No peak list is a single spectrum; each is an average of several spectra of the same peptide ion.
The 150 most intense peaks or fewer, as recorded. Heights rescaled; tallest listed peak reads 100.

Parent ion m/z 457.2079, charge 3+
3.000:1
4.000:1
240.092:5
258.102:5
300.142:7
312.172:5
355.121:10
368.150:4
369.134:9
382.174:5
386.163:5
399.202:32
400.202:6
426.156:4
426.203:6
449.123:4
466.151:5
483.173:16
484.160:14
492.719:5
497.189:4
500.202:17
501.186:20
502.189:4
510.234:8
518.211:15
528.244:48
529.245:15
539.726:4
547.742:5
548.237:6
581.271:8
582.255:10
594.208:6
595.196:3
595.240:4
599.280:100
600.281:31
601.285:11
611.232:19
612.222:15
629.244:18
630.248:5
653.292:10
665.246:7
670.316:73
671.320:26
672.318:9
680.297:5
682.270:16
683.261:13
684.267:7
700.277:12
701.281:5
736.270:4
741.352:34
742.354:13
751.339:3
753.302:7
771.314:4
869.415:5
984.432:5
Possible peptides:
  QEQDQAAAESHR: 99%
Modified residues: none
Share of listed intensity explained: 88%
Cleavages seen: 9 of 11
Peak labels: 240.092: b2-H2O | 258.102: b2 | 300.142: y5²⁺ | 312.172: y2 | 368.150: b3-H2O | 369.134: b3-NH3 | 382.174: y3-NH3 | 386.163: b3 | 399.202: y3 | 400.202: y3 13C | 426.203: y8-H2O²⁺ | 483.173: b4-H2O | 484.160: b4-NH3 | 492.719: y9²⁺ | 501.186: b4 | 502.189: b4 13C | 510.234: y4-H2O | 528.244: y4 | 529.245: y4 13C | 547.742: y10-H2O²⁺ | 548.237: y10-NH3²⁺ | 581.271: y5-H2O | 582.255: y5-NH3 | 599.280: y5 | 600.281: y5 13C | 601.285: y5 13C2 | 611.232: b5-H2O | 612.222: b5-NH3 | 629.244: b5 | 630.248: b5 13C | 653.292: y6-NH3 | 670.316: y6 | 671.320: y6 13C | 672.318: y6 13C2 | 682.270: b6-H2O | 683.261: b6-NH3 | 684.267: b6-NH3 13C | 700.277: b6 | 701.281: b6 13C | 741.352: y7 | 742.354: y7 13C | 753.302: b7-H2O | 771.314: b7 | 869.415: y8 | 984.432: y9

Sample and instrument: This one is from Zea mays. Ions fragmented via CID.